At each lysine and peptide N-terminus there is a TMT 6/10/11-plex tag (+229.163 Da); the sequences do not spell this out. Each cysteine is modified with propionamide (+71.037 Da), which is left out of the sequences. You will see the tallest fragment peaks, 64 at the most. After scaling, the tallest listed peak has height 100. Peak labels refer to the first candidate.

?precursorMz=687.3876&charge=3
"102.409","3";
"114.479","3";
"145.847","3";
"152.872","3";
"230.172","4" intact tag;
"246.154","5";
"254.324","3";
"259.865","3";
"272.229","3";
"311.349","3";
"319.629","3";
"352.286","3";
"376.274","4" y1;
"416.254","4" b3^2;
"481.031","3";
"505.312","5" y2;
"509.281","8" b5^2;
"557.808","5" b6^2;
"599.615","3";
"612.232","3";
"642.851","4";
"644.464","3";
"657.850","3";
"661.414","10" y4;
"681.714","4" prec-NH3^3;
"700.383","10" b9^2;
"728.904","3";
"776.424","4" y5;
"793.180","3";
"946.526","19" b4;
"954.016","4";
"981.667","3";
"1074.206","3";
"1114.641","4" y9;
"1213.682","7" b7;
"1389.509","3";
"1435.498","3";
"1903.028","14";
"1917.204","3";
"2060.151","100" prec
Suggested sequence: EKDDAPVADGVEK
Certainty: high, 99%
Other possibilities: none found
Chemical formula: C81[13C]12H153N18[15N]3O30; Error: +0.2 ppm; Share of listed intensity explained: 67%; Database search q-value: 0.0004; Taxon: Mus musculus; Measured neutral mass: 2059.141 Da

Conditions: organism=Mus musculus. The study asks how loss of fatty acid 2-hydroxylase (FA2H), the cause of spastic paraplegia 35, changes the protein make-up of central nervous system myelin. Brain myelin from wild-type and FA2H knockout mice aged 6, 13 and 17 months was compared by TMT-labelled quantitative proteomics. Sample details: material: brain myelin; mixed conditions: wild type and FA2H knockout at 6, 13 and 17 months. Peptides were produced with trypsin as the protease. MS instrument: LTQ Orbitrap Velos. Note that fragments of known charge are reported as if singly charged.